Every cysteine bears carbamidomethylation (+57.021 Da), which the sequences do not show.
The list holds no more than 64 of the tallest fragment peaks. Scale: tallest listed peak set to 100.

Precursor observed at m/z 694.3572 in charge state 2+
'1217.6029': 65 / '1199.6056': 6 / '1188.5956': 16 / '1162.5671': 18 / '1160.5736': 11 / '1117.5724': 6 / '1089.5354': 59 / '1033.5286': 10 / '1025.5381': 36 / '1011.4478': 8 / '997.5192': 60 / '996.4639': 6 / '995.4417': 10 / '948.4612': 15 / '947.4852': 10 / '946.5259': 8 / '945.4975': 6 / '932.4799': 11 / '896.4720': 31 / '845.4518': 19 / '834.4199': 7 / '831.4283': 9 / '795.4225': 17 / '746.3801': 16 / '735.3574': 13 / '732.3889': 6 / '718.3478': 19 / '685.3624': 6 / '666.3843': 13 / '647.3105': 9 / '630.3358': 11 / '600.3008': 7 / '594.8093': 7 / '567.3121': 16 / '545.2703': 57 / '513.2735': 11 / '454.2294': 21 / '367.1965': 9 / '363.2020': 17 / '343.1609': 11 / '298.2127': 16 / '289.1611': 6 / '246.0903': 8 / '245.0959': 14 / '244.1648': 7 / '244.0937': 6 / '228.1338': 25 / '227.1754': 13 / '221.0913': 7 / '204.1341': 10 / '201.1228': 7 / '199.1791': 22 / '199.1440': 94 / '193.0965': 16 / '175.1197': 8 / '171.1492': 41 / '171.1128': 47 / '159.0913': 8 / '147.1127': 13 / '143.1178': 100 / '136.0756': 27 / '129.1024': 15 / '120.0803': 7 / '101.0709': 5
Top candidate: AVGYTTEVLSYGK (prob. 0.99)
Formula: C63H98N14O21
Theoretical neutral mass: 1386.7031 Da
Error: -2.3 ppm
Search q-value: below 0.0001
Precursor neutral mass: 1386.700 Da
Order taken from the database: A1-V2
Peak labels: 147.11 = y_1 | 204.13 = y_2 | 367.20 = y_3 | 454.23 = y_4 | 567.31 = y_5 | 666.38 = y_6 | 795.42 = y_7 | 896.47 = y_8 | 997.52 = y_9 | 1160.57 = y_10 | 1217.60 = y_11 | 171.11 = b_2 | 228.13 = b_3 | 129.10 = y_1-H2O | 600.30 = y_11-H2O++ | 143.12 = a_2 | 136.08 = immonium Y
Looks chimeric with: LIETTISINDNR, charge 2, m/z 694.87; its peaks: 175.12 = y_1 | 227.18 = b_2 | 289.16 = y_2 | 718.35 = y_6 | 831.43 = y_7 | 932.48 = y_8 | 1033.53 = y_9 | 1162.57 = y_10

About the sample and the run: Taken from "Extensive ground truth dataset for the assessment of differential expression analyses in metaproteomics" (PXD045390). Proteolysis: trypsin. The instrument was Orbitrap Exploris 480, and the fragmentation method was HCD.